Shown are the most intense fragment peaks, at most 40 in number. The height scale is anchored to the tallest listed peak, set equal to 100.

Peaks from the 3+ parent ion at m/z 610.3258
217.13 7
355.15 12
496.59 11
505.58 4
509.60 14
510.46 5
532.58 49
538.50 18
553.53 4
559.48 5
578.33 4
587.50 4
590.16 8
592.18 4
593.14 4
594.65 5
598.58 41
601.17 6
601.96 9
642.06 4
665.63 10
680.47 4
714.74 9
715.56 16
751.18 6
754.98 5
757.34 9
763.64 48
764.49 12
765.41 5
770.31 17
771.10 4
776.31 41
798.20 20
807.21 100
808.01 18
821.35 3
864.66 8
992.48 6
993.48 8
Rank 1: TDSPVVLVGNKLDESQK
Conf.: about even
Alternative assignments: TDSPVVIVGNKLDESQK - about even
Fragment assignments under the best match:
m/z 559.48: y10++
m/z 665.63: y12++
m/z 714.74: y13++
m/z 763.64: y14++
m/z 807.21: y15++
m/z 538.50: y15+++
m/z 864.66: y16++
m/z 217.13: b2+
m/z 798.20: y15-H2O++
m/z 509.60: y14+++ or y9++

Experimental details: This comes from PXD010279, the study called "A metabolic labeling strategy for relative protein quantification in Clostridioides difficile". Taxonomy: Clostridioides difficile 630. Cytosolic protein from sonicated cells, 14N sample mixed 1:1 with 15N heavy standard, SDS-PAGE with 10 gel slices, in-gel trypsin digestion, iRT peptides; nanoLC C18 80 min gradient, LTQ Orbitrap Velos Pro, top-20 DDA. Recorded for this sample: strain: 630Δerm; material: cells; extract: cytosolic protein fraction; medium: brain heart infusion (BHI) complex medium; time: late exponential phase; internal standard: 15N-labelled cells grown on 15N-CDCM. Proteins were subjected to digestion with trypsin. Spectra were recorded on LTQ Orbitrap Velos using CID fragmentation. Expect fragment mass errors of up to 0.5 m/z.